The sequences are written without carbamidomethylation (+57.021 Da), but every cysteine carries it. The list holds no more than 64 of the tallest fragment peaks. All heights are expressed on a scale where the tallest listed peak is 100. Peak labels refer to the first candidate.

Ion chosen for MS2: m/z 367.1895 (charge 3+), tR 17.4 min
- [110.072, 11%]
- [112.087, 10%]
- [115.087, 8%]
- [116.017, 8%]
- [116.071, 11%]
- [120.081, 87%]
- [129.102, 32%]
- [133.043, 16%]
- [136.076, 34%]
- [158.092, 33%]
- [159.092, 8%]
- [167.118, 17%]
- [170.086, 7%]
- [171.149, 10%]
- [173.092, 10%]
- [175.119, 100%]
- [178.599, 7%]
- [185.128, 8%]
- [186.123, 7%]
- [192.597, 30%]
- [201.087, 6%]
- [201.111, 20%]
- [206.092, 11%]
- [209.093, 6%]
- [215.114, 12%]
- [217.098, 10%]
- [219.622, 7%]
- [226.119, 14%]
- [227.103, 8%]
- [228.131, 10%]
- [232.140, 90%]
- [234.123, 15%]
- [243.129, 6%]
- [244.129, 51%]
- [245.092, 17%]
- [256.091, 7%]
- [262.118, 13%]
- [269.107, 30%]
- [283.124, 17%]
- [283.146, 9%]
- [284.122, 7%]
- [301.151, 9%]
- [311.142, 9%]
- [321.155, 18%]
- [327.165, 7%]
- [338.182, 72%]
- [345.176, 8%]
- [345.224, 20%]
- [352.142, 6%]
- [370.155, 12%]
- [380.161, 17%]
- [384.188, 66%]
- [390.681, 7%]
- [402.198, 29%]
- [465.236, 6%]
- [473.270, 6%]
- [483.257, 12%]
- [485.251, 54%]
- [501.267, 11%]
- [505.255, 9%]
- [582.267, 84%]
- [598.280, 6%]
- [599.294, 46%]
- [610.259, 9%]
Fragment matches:
175.119 → y1 +R
338.182 → y2 +Y
485.251 → y3 +F
243.129 → y3²⁺
599.294 → y4 +N
244.129 → b2 +KD
301.151 → b3 +G
402.198 → b4 +T
501.267 → b5 +V
158.092 → y1-NH3
321.155 → y2-NH3
582.267 → y4-NH3
226.119 → b2-H2O
227.103 → b2-NH3
284.122 → b3-NH3
384.188 → b4-H2O
192.597 → b4-H2O²⁺
483.257 → b5-H2O
598.280 → b6-NH3
473.270 → a5
234.123 → internal NF-CO
262.118 → internal NF
112.087 → R-NH3 immonium
120.081 → F immonium
136.076 → Y immonium
Candidates: {"KDGTVNFYR": 0.99}
Mods: none
Precursor error: +0.8 ppm
Intensity explained: 61%
Bond coverage: 7 of 8
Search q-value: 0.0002
From protein: Microfibril-associated glycoprotein 4 (MFAP4, B5XCK0)
Location: 76-84

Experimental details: Material from Salmo salar was analysed. Proteins were cut into peptides with trypsin. Instrument used: Q Exactive. Fragmentation used: HCD.